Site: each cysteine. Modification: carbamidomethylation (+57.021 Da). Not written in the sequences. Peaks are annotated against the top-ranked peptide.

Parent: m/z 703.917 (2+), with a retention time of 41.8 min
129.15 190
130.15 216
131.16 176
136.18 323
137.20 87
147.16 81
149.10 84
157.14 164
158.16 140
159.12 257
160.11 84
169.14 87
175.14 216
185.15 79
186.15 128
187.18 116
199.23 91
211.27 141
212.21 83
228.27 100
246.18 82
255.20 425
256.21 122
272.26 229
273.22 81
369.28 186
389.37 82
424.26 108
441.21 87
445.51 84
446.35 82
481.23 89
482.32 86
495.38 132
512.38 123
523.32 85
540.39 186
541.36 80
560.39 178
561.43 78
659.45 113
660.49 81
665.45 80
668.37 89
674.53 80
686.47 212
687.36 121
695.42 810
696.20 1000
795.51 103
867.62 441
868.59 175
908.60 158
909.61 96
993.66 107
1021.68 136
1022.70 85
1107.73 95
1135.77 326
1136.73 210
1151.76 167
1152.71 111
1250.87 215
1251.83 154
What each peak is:
129.15,a1
157.14,y1-H2O
175.14,y1
228.27,a2
255.20,y2-NH3
272.26,y2
369.28,y3-NH3
424.26,b4-NH3
441.21,b4
512.38,a5
523.32,b5-NH3
540.39,b5
541.36,b5 isotope
795.51,b8
867.62,y8
868.59,y8 isotope
908.60,b9
909.61,b9 isotope
1021.68,b10
1022.70,b10 isotope
1107.73,a11
1135.77,b11
1136.73,b11 isotope
1151.76,y11
1152.71,y11 isotope
1250.87,y12
1251.83,y12 isotope
First choice: RVANVPASLLNPR
Probability correct: 0.99
Also possible: none found
Mods: none | Monoisotopic mass: 1405.8154 Da | Explained intensity: 44% | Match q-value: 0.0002 | Species: Trypanosoma brucei | Precursor neutral mass: 1405.819 Da

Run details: organism=Trypanosoma brucei. Sample details: strain: procyclic form 29-13; material: mitochondrial extract; extract: streptavidin pulldown of biotinylated proteins; genotype: RESC8-TurboID, RESC14 RNAi. The proteins had been digested by trypsin. Instrument used: Orbitrap Fusion Lumos. Fragmentation used: HCD. Low-resolution MS/MS; allow 0.5 m/z on fragment masses.